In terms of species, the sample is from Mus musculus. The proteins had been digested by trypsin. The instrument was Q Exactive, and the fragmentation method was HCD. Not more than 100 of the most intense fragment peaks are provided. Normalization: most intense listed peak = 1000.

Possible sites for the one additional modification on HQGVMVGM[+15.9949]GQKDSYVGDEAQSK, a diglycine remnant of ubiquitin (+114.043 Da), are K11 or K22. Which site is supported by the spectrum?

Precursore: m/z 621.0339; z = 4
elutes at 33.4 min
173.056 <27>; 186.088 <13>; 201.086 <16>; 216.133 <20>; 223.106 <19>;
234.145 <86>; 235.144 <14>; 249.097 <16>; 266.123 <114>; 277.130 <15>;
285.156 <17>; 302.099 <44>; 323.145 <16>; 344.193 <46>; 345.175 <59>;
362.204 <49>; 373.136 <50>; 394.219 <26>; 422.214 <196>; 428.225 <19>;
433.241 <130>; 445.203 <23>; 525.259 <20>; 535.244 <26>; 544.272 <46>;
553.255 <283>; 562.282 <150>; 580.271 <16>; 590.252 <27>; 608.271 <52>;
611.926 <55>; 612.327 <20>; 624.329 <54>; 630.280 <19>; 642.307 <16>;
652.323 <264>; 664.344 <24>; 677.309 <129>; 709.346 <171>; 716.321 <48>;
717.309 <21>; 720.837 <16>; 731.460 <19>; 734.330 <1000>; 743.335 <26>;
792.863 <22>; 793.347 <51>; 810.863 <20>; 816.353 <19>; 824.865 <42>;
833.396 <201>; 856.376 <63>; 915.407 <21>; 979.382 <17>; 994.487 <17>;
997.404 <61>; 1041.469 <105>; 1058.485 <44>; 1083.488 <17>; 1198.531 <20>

On the basis of y5+ at 562.282, y7+ at 734.330 and y8+ at 833.396, the site that fits is K11, not K22. It sits on K11: HQGVMVGM[+15.9949]GQK[+114.0429]DSYVGDEAQSK.

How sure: 99%
Fragment matches:
  734.33 y7+
  553.26 b5+
  652.32 b6+
  833.40 y8+
  422.21 b4+
  709.35 b7+
  562.28 y5+
  433.24 y4+
  677.31 y6+
  266.12 b2+
  1041.47 b10+
  234.15 y2+
  856.38 b8+
  345.18 y3-NH3+
  624.33 a6+
  608.27 internal K[+114.0429]DSY
  373.14 internal GDEA
  362.20 y3+
  716.32 y7-H2O+
  544.27 y5-H2O+
  344.19 y3-H2O+
  302.10 internal GDE
  824.87 b14++
  173.06 internal GD
  394.22 a4+
  743.34 b13++
  535.24 b5-H2O+
  445.20 internal K[+114.0429]DS
  717.31 y7-NH3+
  915.41 y16++
  525.26 a5+
  216.13 y2-H2O+
  1198.53 y11+
  816.35 b14-NH3++
  428.23 internal GQK[+114.0429]
  1083.49 y10+
  285.16 internal QGV
  201.09 internal EA
  642.31 b11++
  249.10 b2-NH3+
  720.84 y12++
  323.15 b3+
  277.13 b5++
  186.09 internal QG